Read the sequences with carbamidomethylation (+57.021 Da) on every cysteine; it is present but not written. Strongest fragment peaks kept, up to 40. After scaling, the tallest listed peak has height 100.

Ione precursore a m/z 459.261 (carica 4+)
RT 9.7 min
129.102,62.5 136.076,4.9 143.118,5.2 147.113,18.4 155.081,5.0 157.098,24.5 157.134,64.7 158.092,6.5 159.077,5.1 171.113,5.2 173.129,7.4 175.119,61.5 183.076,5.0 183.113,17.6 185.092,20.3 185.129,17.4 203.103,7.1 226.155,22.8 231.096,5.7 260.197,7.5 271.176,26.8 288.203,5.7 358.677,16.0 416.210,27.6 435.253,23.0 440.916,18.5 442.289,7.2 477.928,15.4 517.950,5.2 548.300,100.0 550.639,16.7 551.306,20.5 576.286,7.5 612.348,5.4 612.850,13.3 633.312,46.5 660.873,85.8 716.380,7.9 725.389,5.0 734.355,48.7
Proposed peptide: AIVTEPKPEKPERPSR (confidence 0.90)
Elemental formula: C80H136N24O25
Calculated mass: 1833.0108 Da
Share of listed intensity explained: 55%
Protein match: Kinesin-like protein KIF23 (Kif23, E9Q5G3)
Species: Mus musculus
Precursor neutral mass: 1833.015 Da
Order not shown by the fragments: A1-I2, V3-T4, P8-E9, K10-S15
Fragment annotation: y9 2+ at 548.300; y11 2+ at 660.873; a2 at 157.134; y1 at 175.119; int. PS-CO at 157.098; y7 2+ at 435.253; int. PK at 226.155; int. PS at 185.092; y11 3+ at 440.916; b2 at 185.129; y14 3+ at 550.639; int. TE-CO at 203.103; y1-NH3 at 158.092; int. TE at 231.096; y10 2+ at 612.348; y12 2+ at 725.389

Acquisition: Sample species: Mus musculus. Conditions of this sample: strain: GAN-KP gastric cancer cells; material: extracellular vesicles from conditioned medium. Digested with trypsin. Tandem mass spectra were obtained on Q Exactive.